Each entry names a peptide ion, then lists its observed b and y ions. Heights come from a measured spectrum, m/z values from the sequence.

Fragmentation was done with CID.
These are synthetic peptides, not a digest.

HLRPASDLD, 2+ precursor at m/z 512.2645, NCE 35
247.129	3	y2
251.150	9	b2
288.174	1	b5 2+
331.690	1	b6 2+
362.156	1	y3
387.193	1	y7 2+
389.204	100	b7 2+
407.251	10	b3
443.735	1	y8 2+
445.746	79	b8 2+
449.188	1	y4
520.225	1	y5
575.341	3	b5
617.278	10	y6
662.373	1	b6
773.379	20	y7
777.400	15	b7
886.463	12	y8
890.484	4	b8

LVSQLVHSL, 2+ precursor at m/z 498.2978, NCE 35
213.160	27	b2
219.134	3	y2
228.134	1	y4 2+
300.192	3	b3
348.706	1	y6 2+
356.193	27	y3
389.235	1	b7 2+
392.222	11	y7 2+
428.250	4	b4
432.751	11	b8 2+
441.756	3	y8 2+
455.261	17	y4
541.334	11	b5
568.345	10	y5
640.403	15	b6
696.404	5	y6
777.462	5	b7
783.436	100	y7
864.494	2	b8
882.504	3	y8

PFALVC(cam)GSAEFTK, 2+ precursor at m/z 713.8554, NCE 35
245.128	14	b2
248.160	4	y2
316.166	36	b3
395.229	7	y3
429.250	35	b4
450.200	1	y8 2+
499.734	1	y9 2+
524.271	7	y4
528.318	32	b5
556.276	1	y10 2+
591.795	2	y11 2+
595.309	7	y5
665.329	2	y12 2+
682.341	7	y6
688.349	20	b6
739.362	35	y7
745.370	2	b7
832.402	3	b8
899.393	100	y8
903.439	2	b9
998.461	67	y9
1032.482	10	b10
1111.545	28	y10
1179.550	6	b11
1182.582	38	y11
1280.598	5	b12
1329.651	4	y12

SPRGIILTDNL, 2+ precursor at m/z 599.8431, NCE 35
185.092	1	b2
246.145	10	y2
341.193	4	b3
361.172	10	y3
369.237	1	b7 2+
398.215	1	b4
419.761	4	b8 2+
462.219	24	y4
477.274	6	b9 2+
511.299	15	b5
534.296	100	b10 2+
556.327	1	y10 2+
575.304	28	y5
624.383	39	b6
688.388	12	y6
737.467	46	b7
801.472	1	y7
838.515	23	b8
858.493	3	y8
953.541	23	b9
1014.594	1	y9
1067.584	2	b10

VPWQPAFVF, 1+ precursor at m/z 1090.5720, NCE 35
383.208	2	b3
412.223	33	y3
483.260	5	y4
511.266	40	b4
580.313	50	y5
608.319	1	b5
679.356	11	b6
708.372	8	y6
826.425	53	b7
894.451	4	y7
925.493	100	b8
991.504	9	y8

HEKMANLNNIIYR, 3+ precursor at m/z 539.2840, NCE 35
169.595	1	y2 2+
175.119	6	y1
198.106	1	b3 2+
226.137	2	y3 2+
267.109	7	b2
299.144	2	b5 2+
338.182	24	y2
356.166	2	b6 2+
395.204	3	b3
412.708	8	b7 2+
451.266	100	y3
453.264	12	y7 2+
469.729	11	b8 2+
510.285	17	y8 2+
526.751	25	b9 2+
564.350	44	y4
583.293	11	b10 2+
597.281	8	b5
611.324	2	y10 2+
639.835	5	b11 2+
675.372	16	y11 2+
678.393	56	y5
711.324	9	b6
721.366	6	b12 2+
739.893	27	y12 2+
792.436	42	y6
824.408	7	b7
905.520	6	y7
938.451	3	b8
1019.563	2	y8
1052.494	1	b9
1090.600	1	y9
1165.578	1	b10
1221.641	1	y10
1278.662	1	b11

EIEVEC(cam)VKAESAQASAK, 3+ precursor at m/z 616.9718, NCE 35
188.613	1	y4 2+
218.150	1	y2
243.134	4	b2
252.642	1	y5 2+
288.161	1	y6 2+
305.182	3	y3
331.677	4	y7 2+
372.177	2	b3
376.219	5	y4
396.198	1	y8 2+
431.717	3	y9 2+
471.245	2	b4
495.764	21	y10 2+
504.278	10	y5
545.299	6	y11 2+
575.315	13	y6
594.284	2	b10 2+
600.288	3	b5
625.314	23	y12 2+
637.800	1	b11 2+
662.347	29	y7
673.319	1	b12 2+
689.835	100	y13 2+
737.348	1	b13 2+
739.369	35	y14 2+
760.318	1	b6
791.389	9	y8
803.891	67	y15 2+
816.383	2	b15 2+
851.901	1	b16 2+
859.387	1	b7
860.433	1	y16 2+
862.427	13	y9
987.482	1	b8
990.521	1	y10
1058.519	1	b9
1089.590	1	y11
1187.561	1	b10
1274.593	1	b11
1345.630	1	b12

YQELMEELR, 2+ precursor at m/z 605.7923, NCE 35
175.119	1	y1
288.203	6	y2
292.129	31	b2
339.168	1	y5 2+
395.710	1	y6 2+
417.246	8	y3
421.172	16	b3
460.231	1	y7 2+
524.261	6	y8 2+
534.256	12	b4
546.288	21	y4
665.296	7	b5
677.329	36	y5
790.413	34	y6
794.339	4	b6
919.455	100	y7
923.382	4	b7
1036.466	3	b8
1047.514	1	y8

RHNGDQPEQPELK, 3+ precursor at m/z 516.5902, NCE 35
147.113	1	y1
147.587	1	b2 2+
195.123	1	y3 2+
204.609	2	b3 2+
233.119	4	b4 2+
243.650	1	y4 2+
260.197	14	y2
290.633	39	b5 2+
294.167	9	b2
354.662	100	b6 2+
372.200	1	y6 2+
389.239	1	y3
403.189	4	b7 2+
408.210	4	b3
420.727	69	y7 2+
465.232	3	b4
467.710	25	b8 2+
484.756	7	y8 2+
486.292	25	y4
531.739	17	b9 2+
542.269	1	y9 2+
580.259	30	b5
580.266	30	b10 2+
614.351	17	y5
627.802	3	y11 2+
644.787	21	b11 2+
696.331	1	y12 2+
701.329	10	b12 2+
708.317	49	b6
743.393	8	y6
805.370	1	b7
840.446	69	y7
934.413	2	b8
968.505	3	y8
1062.471	1	b9
1140.553	1	y10

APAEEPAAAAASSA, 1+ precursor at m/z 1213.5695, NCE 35
369.177	2	b4
406.193	2	y5
477.230	1	y6
498.219	7	b5
548.267	1	y7
595.272	13	b6
666.309	26	b7
716.357	54	y9
737.346	57	b8
808.384	81	b9
845.400	10	y10
879.421	99	b10
950.458	100	b11
974.443	4	y11
1037.490	45	b12
1045.480	6	y12
1124.522	80	b13
1142.532	9	y13